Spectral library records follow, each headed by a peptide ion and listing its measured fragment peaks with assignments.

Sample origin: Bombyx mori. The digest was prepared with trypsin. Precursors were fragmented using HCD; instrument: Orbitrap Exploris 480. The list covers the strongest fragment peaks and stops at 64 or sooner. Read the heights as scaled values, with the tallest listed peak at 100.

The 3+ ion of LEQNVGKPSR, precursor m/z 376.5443
120.081 9
127.087 6
128.108 7
129.066 8
129.103 81
130.087 28
136.076 23
141.066 8
143.082 7
143.118 6
147.113 44
157.134 8
158.093 18 y1-NH3
175.120 44 y1
181.098 5
185.129 6
186.124 14
195.077 5
202.087 5
204.135 6
209.093 7
212.104 9
215.139 19 a2
223.073 6
224.104 6
240.099 8
240.135 13
243.135 7 b2
246.157 6
262.150 8 y2
265.154 11
270.109 5
284.173 6
296.173 5
297.149 5
303.215 7
307.141 7
317.219 12
336.177 15
342.520 6
345.182 9
353.170 8
354.138 7
355.200 7
359.208 33 y3
365.853 15
367.683 100
401.725 18
431.276 5
432.247 18
434.245 8 y8-H2O++
434.739 14 y8-NH3++
437.246 13
472.763 6
498.767 8 y9-H2O++
507.771 8 y9++
511.288 6
529.300 16
544.322 31 y5
560.323 9
643.390 9 y6
689.356 19
757.432 11 y7
802.433 7
Confidence: almost certain, 99%

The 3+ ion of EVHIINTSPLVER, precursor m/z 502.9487
153.066 2
157.097 6
158.093 4 y1-NH3
159.092 9
171.077 5
173.129 2
175.119 30 y1
183.115 3
183.150 14 internal PL-CO
185.166 4
187.144 3
197.129 3
198.088 5
199.181 3
201.124 8 a2
211.145 13 internal PL
215.140 3
223.156 4 internal HI-CO
229.118 4 b2
235.109 3
247.108 4
251.151 5 internal HI
260.197 2
261.973 12
273.674 7
274.186 4
275.102 3
287.136 3 y2-NH3
288.204 4
294.183 4
304.163 5 y2
307.188 20 y5++
310.214 3 internal PLV
322.185 3
348.168 11 b3-H2O
363.704 2
366.178 29 b3
386.211 10
395.218 4 b7-H2O++
403.232 20 y3
404.198 3
433.258 3
439.253 3
451.271 3 a4
461.252 9 b4-H2O
465.248 4
478.281 3 internal HIIN
479.263 20 b4
485.250 3
516.316 23 y4
574.337 5 b5-H2O
592.348 11 b5
596.344 6 y5-NH3
601.390 5
613.369 100 y5
676.835 11
688.382 4 b6-H2O
700.402 7 y6
706.391 10 b6
716.398 5
789.427 8 b7-H2O
807.439 5 b7
945.442 4
1059.490 6
Confidence: almost certain, 99%

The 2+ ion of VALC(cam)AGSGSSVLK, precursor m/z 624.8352
130.087 23 y1-NH3
131.118 15
133.043 17 imm. C(cam)
136.076 18
138.055 87
143.118 37 a2
147.113 40 y1
155.082 19
157.134 9
158.093 16
171.113 52 b2
173.129 8
175.119 100
187.144 8
199.108 9
202.054 18
203.085 9
204.081 8
219.081 16
221.129 23
227.103 7
229.130 32
235.118 11
246.157 8
249.124 61
254.150 7
260.198 13 y2
268.166 9
270.109 9
274.125 15
284.197 10 b3
334.107 22
345.160 8 internal ALC(cam)
360.171 55
375.237 8
380.165 27
439.219 9
451.203 11
476.284 16
483.242 12 y10++
487.269 7
543.267 9
552.273 21
581.288 67
590.352 7 y6
592.295 11
604.343 24
607.308 18
608.287 30
615.294 9
616.341 7
677.387 10 y7
734.406 53 y8
740.382 12
767.407 43
805.444 66 y9
853.424 8
861.473 8
877.441 13
914.476 28
965.476 54 y10
1029.504 62
1078.557 15 y11
1079.542 10
Confidence: almost certain, 99%

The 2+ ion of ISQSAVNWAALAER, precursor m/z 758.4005
159.092 6 imm. W
171.113 11 internal AV
173.129 10 a2
175.120 37 y1
181.061 6
183.114 9 b2-H2O
188.104 4 internal SQ-CO
198.088 11 internal SQ-H2O
199.072 5
201.124 9 b2
215.139 6
216.099 31 internal SQ
254.151 6
258.147 6 internal SAV
269.126 6
272.161 8
285.120 9 internal SQS-H2O
287.137 8 y2-NH3
303.132 8 internal SQS
304.164 7 y2
311.173 11 b3-H2O
339.131 4
341.183 6
356.157 17
374.169 8 internal SQSA
375.200 16 y3
398.203 5 b4-H2O
455.221 6
469.244 5 b5-H2O
473.238 5
487.253 5 b5
488.285 13 y4
559.323 27 y5
607.364 6
608.366 6
630.360 40 y6
641.316 4
649.339 12 y12-H2O++
722.358 5
736.405 6
737.407 9
816.439 40 y7
851.428 9
852.431 18
913.455 7 y8-NH3
930.482 100 y8
1014.498 5
1015.492 14
1016.497 16
1029.552 71 y9
1100.588 41 y10
1128.544 5
1129.540 12
1130.541 21
1169.602 4 y11-H2O
1170.600 5 y11-NH3
1187.621 74 y11
1230.588 15
1231.590 34
1298.660 5 y12-NH3
1315.676 10 y12
1384.684 4
1401.696 12
1402.710 16 y13
Confidence: almost certain, 99%

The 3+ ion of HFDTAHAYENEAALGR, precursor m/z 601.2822
158.093 7 y1-NH3
171.113 8
175.119 19 y1
199.108 9
207.113 5
209.104 6
224.103 7
233.166 16
248.161 15
257.141 12 a2
261.158 5
263.070 5
269.125 5
285.135 12 b2
293.113 8
296.089 6
327.205 7
341.159 11
342.222 5
345.214 100
355.157 59 b6++
362.139 5
374.102 6
384.153 11
390.676 24 b7++
416.264 8 y4
426.097 5
458.297 20
460.148 5
462.679 9
472.207 5 b8++
477.166 7
487.300 18 y5
516.754 5
522.752 5
531.187 11
544.253 7 a5
554.235 12 b5-H2O
572.248 35 b5
573.241 5
573.339 17
583.323 8
592.305 9
616.345 9 y6
672.231 5
672.395 15
681.303 8
728.254 5
730.386 22 y7
743.265 11
745.285 6
755.438 6
780.348 5 b7
814.301 22
819.431 11
859.429 24 y8
870.456 12
918.434 7
925.331 6
934.458 16
942.360 19
1022.494 32 y9
1046.514 5
1093.530 24 y10
Confidence: almost certain, 99%